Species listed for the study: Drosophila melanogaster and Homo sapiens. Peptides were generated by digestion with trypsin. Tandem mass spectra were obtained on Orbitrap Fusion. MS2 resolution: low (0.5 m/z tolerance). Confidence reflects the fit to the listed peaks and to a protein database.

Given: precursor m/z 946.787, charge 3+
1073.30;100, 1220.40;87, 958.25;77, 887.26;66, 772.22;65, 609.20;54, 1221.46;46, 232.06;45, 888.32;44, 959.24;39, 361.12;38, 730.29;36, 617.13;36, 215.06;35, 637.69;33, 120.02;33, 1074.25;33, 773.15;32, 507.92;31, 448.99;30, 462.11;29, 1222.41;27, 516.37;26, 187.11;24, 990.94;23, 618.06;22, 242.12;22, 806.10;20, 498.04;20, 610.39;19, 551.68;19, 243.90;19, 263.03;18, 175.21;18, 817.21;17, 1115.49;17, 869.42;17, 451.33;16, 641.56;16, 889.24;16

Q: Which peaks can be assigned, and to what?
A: y2 +GR (232.06), y3 +E (361.12), y4 +T (462.11), y5 +F (609.20), y6 +Y (772.22), y7 +D (887.26), y8 +A (958.25), y9 +D (1073.30), y10 +F (1220.40), b2 +VD (215.06), b6 (617.13), b7 +L (730.29), b8 +S (817.21), a2 (187.11), b22++ or b12-H2O (1115.49), imm(F) (120.02), y5 isotope (610.39), y6 isotope (773.15), y8 isotope (959.24), y9 isotope (1074.25), y10 isotope (1221.46)

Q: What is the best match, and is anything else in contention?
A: VDPGTFLSASASLSATLFDADYFTEGR
Assignment confidence: secure

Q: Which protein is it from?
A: Isoform 2 of Box A-binding factor (srp, P52172-2, Drosophila melanogaster), residues 706 to 732.

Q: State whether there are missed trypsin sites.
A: Missed cleavages: none.

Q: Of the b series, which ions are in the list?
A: b2, b6, b7 and b8.

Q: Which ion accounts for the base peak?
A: The peak at m/z 1073.30 is y9: the last 9 residues (DADYFTEGR), charge 1+.